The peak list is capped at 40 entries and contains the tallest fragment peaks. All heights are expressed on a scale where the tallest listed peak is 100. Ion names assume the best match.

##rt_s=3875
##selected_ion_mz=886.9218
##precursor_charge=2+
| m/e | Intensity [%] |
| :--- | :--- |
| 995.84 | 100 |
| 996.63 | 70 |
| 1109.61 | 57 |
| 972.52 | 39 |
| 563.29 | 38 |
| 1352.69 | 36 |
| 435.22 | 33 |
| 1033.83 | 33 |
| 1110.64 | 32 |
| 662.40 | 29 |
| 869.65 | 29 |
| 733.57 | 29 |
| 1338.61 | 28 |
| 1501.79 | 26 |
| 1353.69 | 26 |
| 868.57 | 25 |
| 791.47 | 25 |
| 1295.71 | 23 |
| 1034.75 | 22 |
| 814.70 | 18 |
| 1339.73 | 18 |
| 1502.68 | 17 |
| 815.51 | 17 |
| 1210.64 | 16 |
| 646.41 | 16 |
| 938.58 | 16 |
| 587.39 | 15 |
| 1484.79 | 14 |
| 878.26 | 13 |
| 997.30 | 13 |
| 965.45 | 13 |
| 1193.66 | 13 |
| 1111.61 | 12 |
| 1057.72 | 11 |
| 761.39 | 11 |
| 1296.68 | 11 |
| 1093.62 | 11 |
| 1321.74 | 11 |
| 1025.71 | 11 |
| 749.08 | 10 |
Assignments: {"435.22": "y3 +YPR", "563.29": "y4 +Q", "662.40": "y5 +V", "791.47": "y6 +E", "938.58": "y7 +F", "1109.61": "y9 +NG", "1295.71": "y10 +W", "1352.69": "y11 +G", "733.57": "y12^2+ +L", "1210.64": "b11", "1338.61": "b12 +Q", "1501.79": "b13 +Y", "646.41": "b6-H2O", "761.39": "b7-NH3", "965.45": "b9-NH3", "1093.62": "b10-H2O", "1193.66": "b11-NH3", "1321.74": "b12-NH3", "1484.79": "b13-NH3", "878.26": "precursor-H2O^2+", "1110.64": "y9 iso1", "1296.68": "y10 iso1", "1339.73": "b12 iso1", "1353.69": "y11 iso1", "1502.68": "b13 iso1"}
Assignment: GSYLGWNGFEVQYPR
Estimated confidence: 99%
Other contenders: -
Explained intensity: 57%; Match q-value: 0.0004; Precursor neutral mass: 1771.829 Da; Order not fixed by the main ion series: G1-Y3, N7-G8, P14-R15

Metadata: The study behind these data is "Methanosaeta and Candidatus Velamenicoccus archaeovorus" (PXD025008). Conditions of this sample: run type: fraction series; organism: Methanosaeta and Candidatus Velamenicoccus archaeovorus (enrichment culture); material: cells; medium: methanogenic medium with limonene as carbon source; fraction: gel slice 10. Digestion: trypsin. The peptide ions were fragmented by CID; the mass spectrometer was LTQ Orbitrap Velos. Expect fragment mass errors of up to 0.5 m/z.